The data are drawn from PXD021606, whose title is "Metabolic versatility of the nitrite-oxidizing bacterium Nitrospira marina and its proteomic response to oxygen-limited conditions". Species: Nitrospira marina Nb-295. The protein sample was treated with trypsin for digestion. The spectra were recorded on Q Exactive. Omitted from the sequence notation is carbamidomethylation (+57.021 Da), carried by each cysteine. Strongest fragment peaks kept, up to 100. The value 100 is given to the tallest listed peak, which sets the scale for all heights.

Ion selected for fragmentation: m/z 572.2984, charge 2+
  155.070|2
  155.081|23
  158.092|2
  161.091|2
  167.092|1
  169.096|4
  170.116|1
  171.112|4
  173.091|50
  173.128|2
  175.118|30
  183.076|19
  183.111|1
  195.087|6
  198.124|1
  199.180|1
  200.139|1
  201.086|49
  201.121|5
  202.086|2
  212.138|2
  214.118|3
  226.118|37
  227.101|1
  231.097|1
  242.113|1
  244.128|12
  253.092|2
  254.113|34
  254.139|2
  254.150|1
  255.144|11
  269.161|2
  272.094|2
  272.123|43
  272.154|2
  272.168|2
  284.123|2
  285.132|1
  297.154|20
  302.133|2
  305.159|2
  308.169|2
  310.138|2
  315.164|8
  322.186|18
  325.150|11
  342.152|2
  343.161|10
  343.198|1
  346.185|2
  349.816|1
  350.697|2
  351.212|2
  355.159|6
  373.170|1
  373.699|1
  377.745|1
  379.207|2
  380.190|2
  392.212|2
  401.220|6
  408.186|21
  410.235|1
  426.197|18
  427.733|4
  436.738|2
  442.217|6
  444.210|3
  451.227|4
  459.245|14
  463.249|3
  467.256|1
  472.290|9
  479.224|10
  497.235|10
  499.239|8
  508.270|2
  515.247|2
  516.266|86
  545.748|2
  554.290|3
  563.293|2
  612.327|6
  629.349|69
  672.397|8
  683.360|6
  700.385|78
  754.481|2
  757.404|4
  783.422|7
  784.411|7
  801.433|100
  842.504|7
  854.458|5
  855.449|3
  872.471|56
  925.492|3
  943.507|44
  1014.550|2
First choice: EAAATALGHFR 99%
Elemental formula: C50H78N16O15
Theoretical neutral mass: 1142.5833 Da
Error: -0.9 ppm
Share of listed intensity explained: 79%
Bonds covered: 10 of 10
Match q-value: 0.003
Measured neutral mass: 1142.582 Da
Identified fragments: 158.09 -> y1-NH3 | 167.09 -> internal GH-CO | 171.11 -> internal LG | 173.09 -> a2 | 175.12 -> y1 | 183.08 -> b2-H2O | 195.09 -> internal GH | 201.09 -> b2 | 214.12 -> internal AAA | 244.13 -> a3 | 254.11 -> b3-H2O | 272.12 -> b3 | 285.13 -> internal HF | 305.16 -> y2-NH3 | 308.17 -> internal LGH | 315.16 -> a4 | 322.19 -> y2 | 325.15 -> b4-H2O | 342.15 -> internal GHF | 343.16 -> b4 | 343.20 -> internal TALG | 350.70 -> y6++ | 379.21 -> internal ALGH | 392.21 -> y7-H2O++ | 401.22 -> y7++ | 426.20 -> b5-H2O | 427.73 -> y8-H2O++ | 436.74 -> y8++ | 442.22 -> y3-NH3 | 444.21 -> b5 | 459.25 -> y3 | 463.25 -> y9-H2O++ | 497.24 -> b6-H2O | 499.24 -> y4-NH3 | 515.25 -> b6 | 516.27 -> y4 | 563.29 -> p-H2O++ | 612.33 -> y5-NH3 | 629.35 -> y5 | 683.36 -> y6-NH3 | 700.39 -> y6 | 783.42 -> y7-H2O | 784.41 -> y7-NH3 | 801.43 -> y7 | 854.46 -> y8-H2O | 855.45 -> y8-NH3 | 872.47 -> y8 | 925.49 -> y9-H2O | 943.51 -> y9 | 1014.55 -> y10